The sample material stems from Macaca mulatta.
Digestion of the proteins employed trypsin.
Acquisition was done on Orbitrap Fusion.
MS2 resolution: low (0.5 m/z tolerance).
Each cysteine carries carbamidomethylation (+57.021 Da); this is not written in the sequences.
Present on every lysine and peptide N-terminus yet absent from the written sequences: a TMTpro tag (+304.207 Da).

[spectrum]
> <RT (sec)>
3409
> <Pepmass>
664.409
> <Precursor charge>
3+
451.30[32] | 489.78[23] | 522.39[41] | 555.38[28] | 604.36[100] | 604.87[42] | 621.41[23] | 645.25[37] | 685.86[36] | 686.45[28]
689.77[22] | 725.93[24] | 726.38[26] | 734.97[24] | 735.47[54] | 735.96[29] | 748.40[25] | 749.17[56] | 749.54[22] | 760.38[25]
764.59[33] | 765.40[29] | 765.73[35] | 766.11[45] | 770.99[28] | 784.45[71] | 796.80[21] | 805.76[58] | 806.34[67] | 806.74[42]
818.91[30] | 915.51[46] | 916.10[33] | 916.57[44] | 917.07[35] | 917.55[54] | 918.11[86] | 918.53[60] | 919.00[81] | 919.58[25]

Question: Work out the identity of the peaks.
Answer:
- y_1 +K, 451.30
- y_2 +A, 522.39
- y_3 +V, 621.41
- y_4 +Y, 784.45
- b_3(2+) +KQI, 489.78
- b_5(2+) +ND, 604.36
- b_6(2+) +Y, 685.86
- b_7(2+) +V, 735.47
- b_8(2+) +A, 770.99
- b_7-H2O(2+), 726.38

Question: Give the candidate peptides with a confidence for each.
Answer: KQINDYVAK (almost certain, 99%)

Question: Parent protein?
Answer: Serpin family A member 5 (SERPINA5, A0A5F8AF89), residues 273 to 281; the same sequence is also encoded elsewhere (other genes: 2).